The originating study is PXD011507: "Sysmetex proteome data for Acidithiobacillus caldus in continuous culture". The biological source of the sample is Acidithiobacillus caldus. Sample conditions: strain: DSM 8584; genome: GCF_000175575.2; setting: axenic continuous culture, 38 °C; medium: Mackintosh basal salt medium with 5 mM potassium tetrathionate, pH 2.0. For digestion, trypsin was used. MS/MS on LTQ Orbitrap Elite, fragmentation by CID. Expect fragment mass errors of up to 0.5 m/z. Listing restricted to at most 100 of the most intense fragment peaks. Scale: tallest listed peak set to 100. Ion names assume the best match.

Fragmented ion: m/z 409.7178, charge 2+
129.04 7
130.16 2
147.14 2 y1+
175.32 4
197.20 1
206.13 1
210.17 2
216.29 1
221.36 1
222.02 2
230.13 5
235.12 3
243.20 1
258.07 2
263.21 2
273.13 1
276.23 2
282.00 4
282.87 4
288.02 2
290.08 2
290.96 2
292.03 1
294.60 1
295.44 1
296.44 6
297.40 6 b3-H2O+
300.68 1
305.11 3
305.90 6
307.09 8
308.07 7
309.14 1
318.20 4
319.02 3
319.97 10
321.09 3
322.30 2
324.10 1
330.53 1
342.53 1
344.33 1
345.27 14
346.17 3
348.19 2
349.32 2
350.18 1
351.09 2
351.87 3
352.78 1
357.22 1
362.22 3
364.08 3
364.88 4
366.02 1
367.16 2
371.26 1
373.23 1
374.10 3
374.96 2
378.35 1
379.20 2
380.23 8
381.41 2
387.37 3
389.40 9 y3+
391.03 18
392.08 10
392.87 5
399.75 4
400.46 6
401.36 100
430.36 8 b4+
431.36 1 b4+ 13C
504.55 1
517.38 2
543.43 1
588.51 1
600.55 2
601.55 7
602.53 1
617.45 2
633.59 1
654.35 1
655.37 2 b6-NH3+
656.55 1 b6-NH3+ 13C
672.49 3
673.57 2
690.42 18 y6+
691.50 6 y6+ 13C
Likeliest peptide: KGEDIEK [0.99]
Mods: none
Formula: C34H59N9O14
Theoretical neutral mass: 817.4181 Da
Precursor mass error: +3.5 ppm
Matched intensity: 14%
Backbone bonds with an ion: 3 of 6
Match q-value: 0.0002
Protein: Small ribosomal subunit protein uS3 (rpsC, A0A1E7YR91)
Location: 79-85
Species: Acidithiobacillus caldus
Observed mass: 817.421 Da
Residues the ladder does not order: G2-D4, I5-E6